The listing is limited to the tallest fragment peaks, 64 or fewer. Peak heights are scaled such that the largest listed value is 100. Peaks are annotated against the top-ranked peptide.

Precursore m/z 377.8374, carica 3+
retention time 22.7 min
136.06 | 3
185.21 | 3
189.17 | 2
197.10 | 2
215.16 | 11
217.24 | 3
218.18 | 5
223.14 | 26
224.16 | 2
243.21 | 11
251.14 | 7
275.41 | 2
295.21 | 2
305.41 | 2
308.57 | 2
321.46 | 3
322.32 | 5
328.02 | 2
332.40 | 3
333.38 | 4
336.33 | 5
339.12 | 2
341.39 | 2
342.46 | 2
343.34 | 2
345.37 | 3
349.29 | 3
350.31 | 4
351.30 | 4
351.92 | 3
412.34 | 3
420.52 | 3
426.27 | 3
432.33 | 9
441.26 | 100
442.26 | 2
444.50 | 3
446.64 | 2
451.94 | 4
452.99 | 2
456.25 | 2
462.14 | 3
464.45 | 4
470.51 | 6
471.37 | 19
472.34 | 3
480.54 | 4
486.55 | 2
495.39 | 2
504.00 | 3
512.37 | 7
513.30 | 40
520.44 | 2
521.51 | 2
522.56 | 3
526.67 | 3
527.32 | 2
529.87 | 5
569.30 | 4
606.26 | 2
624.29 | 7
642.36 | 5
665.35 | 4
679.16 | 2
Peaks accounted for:
* 185.21 = y1 +R[Label:13C(6)15N(4)]
* 322.32 = y2 +H
* 665.35 = y5 +DDI
* 441.26 = y7++ +SE
* 251.14 = b2 +SY
* 432.33 = y7-H2O++
* 223.14 = a2
* 136.06 = immonium Y
Candidate: SYSEDDIHR[Label:13C(6)15N(4)]
Confidence in the match: near certain
PTMs: a heavy SILAC label on R9
Elemental formula: C40[13C]6H68N10[15N]4O19
Monoisotopic mass: 1130.4868 Da
Mass error: +3.2 ppm
Share of listed intensity explained: 40%
Cleavages seen: 4 of 8

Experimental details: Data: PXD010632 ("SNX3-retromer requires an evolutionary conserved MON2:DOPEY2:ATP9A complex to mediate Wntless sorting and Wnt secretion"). The sample analysed here came from Homo sapiens. The peptides result from digestion with trypsin. The spectra come from LTQ Orbitrap Velos, and fragmentation was by CID. Fragments were measured at unit resolution, so match them within 0.5 m/z.